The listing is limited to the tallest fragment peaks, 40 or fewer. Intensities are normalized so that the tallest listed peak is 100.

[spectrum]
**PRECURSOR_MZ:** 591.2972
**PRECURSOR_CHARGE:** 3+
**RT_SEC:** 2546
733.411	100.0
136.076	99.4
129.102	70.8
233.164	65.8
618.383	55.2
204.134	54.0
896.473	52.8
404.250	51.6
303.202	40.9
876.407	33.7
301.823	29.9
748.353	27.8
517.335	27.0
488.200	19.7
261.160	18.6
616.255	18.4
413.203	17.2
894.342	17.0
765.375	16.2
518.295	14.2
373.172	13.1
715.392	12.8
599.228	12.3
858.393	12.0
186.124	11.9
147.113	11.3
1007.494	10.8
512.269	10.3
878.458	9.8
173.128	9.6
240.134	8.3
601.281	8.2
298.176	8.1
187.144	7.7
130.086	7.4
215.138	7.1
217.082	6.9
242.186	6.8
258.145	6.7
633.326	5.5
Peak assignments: y1 (147.113), y2 (204.134), y3 (303.202), y4 (404.250), y5 (517.335), y6 (618.383), y7 (733.411), y8 (896.473), b2 (261.160), b4 (518.295), b5 (633.326), b6 (748.353), b7 (876.407), y1-H2O (129.102), y1-NH3 (130.086), y7-H2O (715.392), y8-H2O (878.458), y9-NH3 (1007.494), b3-H2O^2+ (186.124), b7-H2O (858.393), a2 (233.164), int. TL-CO (187.144), int. TL (215.138), int. DT (217.082), int. KE-H2O (240.134), int. LK (242.186), int. KE (258.145), int. KEN[Deamidated] (373.172), int. KEN[Deamidated]D (488.200), imm(Y) (136.076)
Match: FLKEN[Deamidated]DQYDTLTVGK (confident, 98%)
PTMs: deamidation on N5
Formula: C79H122N18O28
Error: +1.2 ppm
Explained intensity: 86%
From protein: Clathrin heavy chain (SMACR_05963, A0A8S8ZQY1)
Protein's organism: Sordaria macrospora
Order taken from the database: F1-L2, K3-E4

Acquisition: Derived from Sordaria macrospora. The sample: strain: R19027 (wild type); genotype: wild type; genome: PRJNA391581; material: mycelium; time: 7 days; medium: BMM liquid medium; method: trypsin digestion, pH 8. enzyme=trypsin.